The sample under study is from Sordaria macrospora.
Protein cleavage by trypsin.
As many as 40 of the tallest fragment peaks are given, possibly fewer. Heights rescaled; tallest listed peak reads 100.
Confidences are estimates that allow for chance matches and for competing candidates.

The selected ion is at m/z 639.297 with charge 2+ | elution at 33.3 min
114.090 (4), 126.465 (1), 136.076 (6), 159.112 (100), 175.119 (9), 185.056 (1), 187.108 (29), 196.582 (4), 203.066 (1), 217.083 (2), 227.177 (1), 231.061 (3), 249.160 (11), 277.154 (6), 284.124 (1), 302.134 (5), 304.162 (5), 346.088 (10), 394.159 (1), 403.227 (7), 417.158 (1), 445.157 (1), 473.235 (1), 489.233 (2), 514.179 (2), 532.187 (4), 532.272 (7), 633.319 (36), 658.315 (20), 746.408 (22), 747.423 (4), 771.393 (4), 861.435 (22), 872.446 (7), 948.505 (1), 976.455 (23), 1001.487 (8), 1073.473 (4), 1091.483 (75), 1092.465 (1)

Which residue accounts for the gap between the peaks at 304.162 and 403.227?
The gap comes to 99.065. The residue that fits is valine (V), residue mass 99.068.

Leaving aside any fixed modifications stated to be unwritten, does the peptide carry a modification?
No reportable modification.

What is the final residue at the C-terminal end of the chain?
R (arginine).

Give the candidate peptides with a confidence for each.
  SVDDDITEVER - confident

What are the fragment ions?
a2	159.112
y1	175.119
b2	187.108
DD-CO internal	203.066
DD internal	231.061
b3-H2O	284.124
b3	302.134
y2	304.162
DDD internal	346.088
y3	403.227
b4	417.158
VDDD internal	445.157
b5-H2O	514.179
b5	532.187
y4	532.272
y5	633.319
y6	746.408
y7	861.435
y8	976.455
y9-H2O	1073.473
y9	1091.483

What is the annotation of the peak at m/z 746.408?
The ion at m/z 746.408 is y6, corresponding to the last 6 residues (ITEVER), charge 1+.